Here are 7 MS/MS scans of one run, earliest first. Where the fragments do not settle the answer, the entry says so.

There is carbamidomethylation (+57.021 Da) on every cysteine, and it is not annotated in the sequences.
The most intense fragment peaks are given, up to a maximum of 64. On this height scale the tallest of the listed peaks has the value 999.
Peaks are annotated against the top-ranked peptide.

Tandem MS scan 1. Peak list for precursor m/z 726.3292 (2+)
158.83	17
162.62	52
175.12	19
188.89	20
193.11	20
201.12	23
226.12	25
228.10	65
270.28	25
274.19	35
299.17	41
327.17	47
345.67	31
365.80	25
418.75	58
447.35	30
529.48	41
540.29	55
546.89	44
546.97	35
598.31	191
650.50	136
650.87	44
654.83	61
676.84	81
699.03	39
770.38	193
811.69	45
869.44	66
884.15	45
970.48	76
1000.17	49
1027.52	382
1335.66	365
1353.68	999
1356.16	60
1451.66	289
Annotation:
y1+ +R	175.12
y2+ +V	274.19
y4+ +HE	540.29
y6+ +TE	770.38
y7+ +V	869.44
y8+ +T	970.48
y9+ +G	1027.52
y11-H3PO4++	598.31
b3-H3PO4+	228.10
b4-H3PO4+	327.17
First choice: TGS(+79.97)VGTVTEHEVR
Match confidence: fairly confident
Other candidates: T(+79.97)GSVGTVTEHEVR (doubtful)
Localization is not certain.

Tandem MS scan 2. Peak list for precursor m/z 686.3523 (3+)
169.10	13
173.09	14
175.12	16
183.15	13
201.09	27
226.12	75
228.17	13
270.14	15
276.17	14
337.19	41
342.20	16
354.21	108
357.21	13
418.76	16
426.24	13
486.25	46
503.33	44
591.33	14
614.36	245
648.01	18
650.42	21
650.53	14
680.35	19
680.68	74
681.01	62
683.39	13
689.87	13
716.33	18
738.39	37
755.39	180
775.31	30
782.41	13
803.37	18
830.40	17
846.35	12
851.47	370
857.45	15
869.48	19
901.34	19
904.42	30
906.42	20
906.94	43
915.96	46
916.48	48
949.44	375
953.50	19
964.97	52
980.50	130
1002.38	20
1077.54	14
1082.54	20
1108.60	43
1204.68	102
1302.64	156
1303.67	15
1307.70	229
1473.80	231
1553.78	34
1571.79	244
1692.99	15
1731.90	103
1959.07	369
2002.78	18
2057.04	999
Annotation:
y1+ +R	175.12
y2+ +T	276.17
y5+ +PQL	614.36
y8+ +PAS(+79.97)	949.44
y9+ +K	1077.54
y11+ +PQ	1302.64
y14+ +PAT	1571.79
y17++ +VEE	964.97
b2+ +KV	228.17
b3+ +E	357.21
b4+ +E	486.25
b7+ +PAT	755.39
b9+ +PQ	980.50
b10+ +K	1108.60
y6-H3PO4+	683.39
y6-H3PO4++	342.20
y8-H3PO4+	851.47
y8-H3PO4++	426.24
y11-H3PO4+	1204.68
y14-H3PO4+	1473.80
y14-H2O+	1553.78
y16-H3PO4+	1731.90
y16-H2O++	906.42
y16-NH3++	906.94
precursor-H2O+++	680.35
precursor-NH3+++	680.68
precursor+	2057.04
int PA	169.10
int AT	173.09
int PQ	226.12
int PAT	270.14
int PQK	354.21
First choice: KVEEPATPQKPAS(+79.97)PQLTR
Match confidence: confident
Other candidates: none

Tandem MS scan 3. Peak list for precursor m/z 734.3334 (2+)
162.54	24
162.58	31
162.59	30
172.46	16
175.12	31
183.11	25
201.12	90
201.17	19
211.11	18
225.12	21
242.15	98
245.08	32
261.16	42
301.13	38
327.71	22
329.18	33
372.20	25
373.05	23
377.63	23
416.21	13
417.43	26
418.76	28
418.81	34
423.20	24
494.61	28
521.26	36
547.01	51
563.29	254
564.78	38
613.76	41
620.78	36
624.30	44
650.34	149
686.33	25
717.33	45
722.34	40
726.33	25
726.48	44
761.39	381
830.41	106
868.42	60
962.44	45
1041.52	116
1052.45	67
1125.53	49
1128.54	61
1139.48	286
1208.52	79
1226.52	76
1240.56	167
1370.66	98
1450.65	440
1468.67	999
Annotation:
y1+ +R	175.12
y5+	563.29
y7+ +PT	761.39
y10+ +PNS(+79.97)	1139.48
y11+ +S	1226.52
y11++	613.76
b2+ +IQ	242.15
b3+ +S	329.18
y8-H3PO4+	830.41
y10-H3PO4+	1041.52
y10-H3PO4++	521.26
y11-H3PO4+	1128.54
y11-H3PO4++	564.78
b2-NH3+	225.12
First choice: IQSPNS(+79.97)PTPGSFR
Match confidence: confident
Other candidates: none

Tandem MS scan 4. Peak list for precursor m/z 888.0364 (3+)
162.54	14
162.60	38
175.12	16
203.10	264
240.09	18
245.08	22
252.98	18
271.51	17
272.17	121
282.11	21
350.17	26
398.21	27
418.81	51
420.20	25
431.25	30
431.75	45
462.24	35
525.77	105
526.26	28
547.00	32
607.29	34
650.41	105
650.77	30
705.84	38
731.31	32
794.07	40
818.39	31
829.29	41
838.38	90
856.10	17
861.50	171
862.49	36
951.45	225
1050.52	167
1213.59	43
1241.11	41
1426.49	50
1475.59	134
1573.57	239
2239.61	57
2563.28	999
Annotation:
y1+ +R	175.12
y2+ +P	272.17
y7+	829.29
b8+	838.38
b9+ +I	951.45
b10+ +V	1050.52
b10++	525.77
b11+ +Y	1213.59
b11++	607.29
y4-H3PO4+	398.21
y7-H3PO4+	731.31
b13-H3PO4++	705.84
First choice: ARTDHGAEIVYQS(+79.97)PDISMDGS(+79.97)PR
Match confidence: fairly confident
Other candidates: none

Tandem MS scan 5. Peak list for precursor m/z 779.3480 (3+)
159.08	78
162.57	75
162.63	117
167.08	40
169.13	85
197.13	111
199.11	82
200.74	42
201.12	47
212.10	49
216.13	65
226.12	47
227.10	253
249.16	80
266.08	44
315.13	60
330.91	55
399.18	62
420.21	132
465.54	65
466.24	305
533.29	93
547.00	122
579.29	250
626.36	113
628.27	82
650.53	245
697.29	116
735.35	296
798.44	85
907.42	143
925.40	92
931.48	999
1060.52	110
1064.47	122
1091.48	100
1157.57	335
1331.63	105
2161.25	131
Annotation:
y4+	420.21
y5+ +I	533.29
y7+ +SD	735.35
y9+ +PV	931.48
y9++	466.24
y10+ +E	1060.52
y11+ +P	1157.57
y11++	579.29
y13+ +SS	1331.63
b3+ +DAQ	315.13
b6+ +NQA	628.27
b7-H3PO4+	697.29
b9-H3PO4+	907.42
a2+	159.08
int PV-CO	169.13
int PV	197.13
int PE-CO	199.11
int LS	201.12
int SK	216.13
int PE	227.10
First choice: DAQNQAS(+79.97)PLSSPEPVSDISKAD
Match confidence: fairly confident
Other candidates: none

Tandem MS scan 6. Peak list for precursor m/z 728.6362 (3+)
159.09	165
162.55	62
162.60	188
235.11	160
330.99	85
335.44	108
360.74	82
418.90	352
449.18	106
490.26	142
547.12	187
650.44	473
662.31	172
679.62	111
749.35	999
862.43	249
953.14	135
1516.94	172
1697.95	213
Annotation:
y4+	490.26
y6+ +GD	662.31
y7+ +S	749.35
y8+ +L	862.43
b3+ +DFW	449.18
a2+	235.11
imm(W)	159.09
First choice: DFWETFGS(+79.97)NSALSGDSVER
Match confidence: doubtful
Other candidates: DFWETFGSNS(+79.97)ALSGDSVER (doubtful); DFWET(+79.97)FGSNSALSGDSVER (doubtful)
Localization is not certain.

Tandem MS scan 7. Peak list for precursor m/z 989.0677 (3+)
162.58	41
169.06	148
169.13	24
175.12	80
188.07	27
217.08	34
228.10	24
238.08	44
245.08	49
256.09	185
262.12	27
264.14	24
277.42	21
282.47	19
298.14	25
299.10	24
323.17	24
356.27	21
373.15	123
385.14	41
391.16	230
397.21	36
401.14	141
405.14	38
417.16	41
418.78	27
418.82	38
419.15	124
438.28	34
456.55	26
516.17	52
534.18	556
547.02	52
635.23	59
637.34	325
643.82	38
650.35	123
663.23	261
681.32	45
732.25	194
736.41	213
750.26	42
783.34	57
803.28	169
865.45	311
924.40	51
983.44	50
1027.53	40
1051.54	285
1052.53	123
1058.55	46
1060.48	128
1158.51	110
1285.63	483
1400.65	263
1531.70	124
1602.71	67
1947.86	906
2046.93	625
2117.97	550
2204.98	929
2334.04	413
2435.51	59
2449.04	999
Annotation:
y1+ +R	175.12
y5+	637.34
y6+ +V	736.41
y7+ +E	865.45
y8+ +W	1051.54
y10+ +SF	1285.63
y11+ +D	1400.65
y12+ +M	1531.70
y13+ +A	1602.71
y16+ +TDE	1947.86
y17+ +V	2046.93
y18+ +A	2117.97
y19+ +S	2204.98
y20+ +E	2334.04
y21+ +D	2449.04
y20-H2O++	1158.51
b2-H3PO4+	169.06
b3-H3PO4+	256.09
b4-H3PO4+	419.15
b5-H3PO4+	534.18
b6-H3PO4+	663.23
b7-H3PO4+	750.26
int ES	217.08
int DE	245.08
int AMDS	405.14
First choice: (+42.01)-S(+79.97)GSYDESAVTDEAMDSFWEVGNYKR
Match confidence: leaning
Other candidates: (+42.01)-SGS(+79.97)YDESAVTDEAMDSFWEVGNYKR (doubtful)
Localization is not certain.

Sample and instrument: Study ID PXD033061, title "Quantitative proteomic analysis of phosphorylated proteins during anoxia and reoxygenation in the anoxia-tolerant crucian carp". The biological material was derived from Carassius carassius. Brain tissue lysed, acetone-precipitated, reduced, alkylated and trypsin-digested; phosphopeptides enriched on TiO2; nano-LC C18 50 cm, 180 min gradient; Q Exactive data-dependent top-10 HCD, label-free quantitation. Experimental condition: material: brain; extract: phosphopeptides (TiO2 enrichment). Digestion enzyme: trypsin. MS/MS acquired on Q Exactive.